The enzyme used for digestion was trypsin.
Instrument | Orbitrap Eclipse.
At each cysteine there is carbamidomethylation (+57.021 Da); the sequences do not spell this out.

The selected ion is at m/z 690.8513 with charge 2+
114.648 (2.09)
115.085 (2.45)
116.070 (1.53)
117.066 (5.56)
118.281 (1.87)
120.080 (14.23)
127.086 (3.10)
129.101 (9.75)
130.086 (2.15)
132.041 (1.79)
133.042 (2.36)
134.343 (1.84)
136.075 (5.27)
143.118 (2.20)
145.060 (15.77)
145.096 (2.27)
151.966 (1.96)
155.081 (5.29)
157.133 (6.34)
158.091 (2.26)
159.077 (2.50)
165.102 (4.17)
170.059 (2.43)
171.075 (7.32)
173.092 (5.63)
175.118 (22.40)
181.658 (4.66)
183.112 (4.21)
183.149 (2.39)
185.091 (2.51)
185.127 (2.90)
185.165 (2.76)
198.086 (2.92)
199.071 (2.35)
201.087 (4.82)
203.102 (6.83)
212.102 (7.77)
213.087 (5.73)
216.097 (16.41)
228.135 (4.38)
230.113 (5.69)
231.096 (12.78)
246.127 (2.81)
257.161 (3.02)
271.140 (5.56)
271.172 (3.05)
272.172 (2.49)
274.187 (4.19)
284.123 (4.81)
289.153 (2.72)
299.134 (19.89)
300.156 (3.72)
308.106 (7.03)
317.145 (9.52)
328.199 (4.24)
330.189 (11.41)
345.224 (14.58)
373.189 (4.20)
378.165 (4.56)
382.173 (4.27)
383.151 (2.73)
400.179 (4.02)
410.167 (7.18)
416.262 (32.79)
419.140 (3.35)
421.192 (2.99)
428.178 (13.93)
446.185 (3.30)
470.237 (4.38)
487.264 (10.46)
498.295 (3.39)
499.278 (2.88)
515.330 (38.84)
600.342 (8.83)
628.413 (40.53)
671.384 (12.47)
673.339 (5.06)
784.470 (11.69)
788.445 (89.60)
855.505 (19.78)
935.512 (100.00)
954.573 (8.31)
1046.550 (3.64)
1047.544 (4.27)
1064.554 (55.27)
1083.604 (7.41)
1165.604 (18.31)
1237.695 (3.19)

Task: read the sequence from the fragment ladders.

A precursor at m/z 690.8513 with charge 2+ means a neutral mass of 1379.688 Da.

Starting from water plus a proton (19.018), the y series reads from the C-terminus:
y1 175.118: +156.100 = R
y2 274.187: +99.069 = V
y3 345.224: +71.037 = A
y4 416.262: +71.038 = A
y5 515.330: +99.068 = V
y6 628.413: +113.083 = L/I
y7 788.445: +160.032 = C(+57.02)
y8 935.512: +147.067 = F
y9 1064.554: +129.042 = E
y10 1165.604: +101.050 = T
Difference between MH+ and the last y ion: 215.09 = maybe N + T, or Q + S; order not shown

The b-ion series, read from the N-terminus, with a start of 1.007 (one proton):
b2 145.060: +144.053 = maybe G + S; order not shown
b3 216.097: +71.037 = A
b4 317.145: +101.048 = T
b5 446.185: +129.040 = E

The steps fix (144.053 Da)ATEFCLVAAVR, where a mass stands for residues that they leave open. Each L may be isoleucine.

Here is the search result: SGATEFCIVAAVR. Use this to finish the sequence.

144.053: SG, 144.053 by calculation
The whole peptide comes to 1379.687 Da, against 1379.688 measured.

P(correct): 0.99
Matched peaks: 935.51 y8+, 788.45 y7+, 1064.55 y9+, 628.41 y6+, 515.33 y5+, 416.26 y4+, 175.12 y1+, 299.13 b4-H2O+, 1165.60 y10+, 216.10 b3+, 145.06 b2+, 345.22 y3+, 120.08 imm. F, 428.18 b5-H2O+, 231.10 int. TE, 317.15 b4+, 212.10 int. GAT-H2O, 308.11 int. FC, 203.10 int. TE-CO, 213.09 int. TE-H2O, 230.11 int. GAT, 173.09 int. AT, 117.07 a2+, 155.08 int. AT-H2O, 378.17 int. TEF, 328.20 y3-NH3+, 373.19 int. CIV, 274.19 y2+, 1046.55 y9-H2O+, 446.19 b5+, 257.16 y2-NH3+, 421.19 int. FCI, 198.09 b3-H2O+, 133.04 imm. C(cam), 145.10 int. AT-CO, 158.09 y1-NH3+
Probably mixed in: AGVAEVALALPSAGR [z=2] - 228.14 b3+, 487.26 y5+, 600.34 y6+, 671.38 y7+, 784.47 y8+, 855.51 y9+, 954.57 y10+